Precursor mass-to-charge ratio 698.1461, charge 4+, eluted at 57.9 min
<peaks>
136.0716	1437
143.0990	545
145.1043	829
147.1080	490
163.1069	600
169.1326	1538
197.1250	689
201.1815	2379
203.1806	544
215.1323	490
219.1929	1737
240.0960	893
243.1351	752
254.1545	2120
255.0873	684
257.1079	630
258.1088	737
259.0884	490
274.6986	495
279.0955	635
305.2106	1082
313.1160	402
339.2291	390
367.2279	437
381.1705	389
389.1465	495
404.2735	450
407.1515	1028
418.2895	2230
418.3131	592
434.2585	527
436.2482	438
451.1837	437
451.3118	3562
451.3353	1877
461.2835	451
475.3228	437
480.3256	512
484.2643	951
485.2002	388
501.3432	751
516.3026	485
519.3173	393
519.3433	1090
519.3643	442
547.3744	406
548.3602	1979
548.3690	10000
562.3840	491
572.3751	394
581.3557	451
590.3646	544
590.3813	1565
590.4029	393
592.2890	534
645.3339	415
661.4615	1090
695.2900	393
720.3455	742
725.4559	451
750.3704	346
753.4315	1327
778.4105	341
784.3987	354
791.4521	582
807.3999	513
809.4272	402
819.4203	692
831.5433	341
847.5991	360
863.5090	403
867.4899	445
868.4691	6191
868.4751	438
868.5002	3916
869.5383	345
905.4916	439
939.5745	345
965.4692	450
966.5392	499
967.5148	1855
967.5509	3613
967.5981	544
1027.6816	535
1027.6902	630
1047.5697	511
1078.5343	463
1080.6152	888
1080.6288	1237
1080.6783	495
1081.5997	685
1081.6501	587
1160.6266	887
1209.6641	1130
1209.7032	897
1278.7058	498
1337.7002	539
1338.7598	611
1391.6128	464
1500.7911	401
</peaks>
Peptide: (itraq8)-LTAYDVLEQYDFPVGLLPK(itraq8)
Confidence: 0.99
Calculated monoisotopic mass: 2788.5512 Da | Precursor mass error: +1.5 ppm | Intensity explained: 40% | Source protein: DUF538 domain-containing protein (Ahy_B06g080557, A0A444YID0) | Organism: Arachis hypogaea | Observed mass: 2788.555 Da | Order taken from the database: D11-F12, P13-L16
Labelled peaks: y1 = 451.3118, y2 = 548.3690, y3 = 661.4615, y7 = 1027.6816, b1 = 418.2895, b2 = 519.3433, b3 = 590.3813, b4 = 753.4315, b5 = 868.4691, b6 = 967.5509, b7 = 1080.6288, b8 = 1209.6641, b9 = 1337.7002, b10 = 1500.7911, b2-H2O = 501.3432, b3-H2O = 572.3751, a3 = 562.3840, internal-TAYD = 451.1837, tag ion = 305.2106

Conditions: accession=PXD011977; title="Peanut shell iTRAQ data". Sample organism: Arachis hypogaea. Recorded for this sample: run type: fraction series; material: shell; extract: high-pH reversed-phase peptide fraction; itraq channels: mixed treatment conditions. Proteolytic enzyme: trypsin. The mass spectrometer used for acquisition was TripleTOF 5600.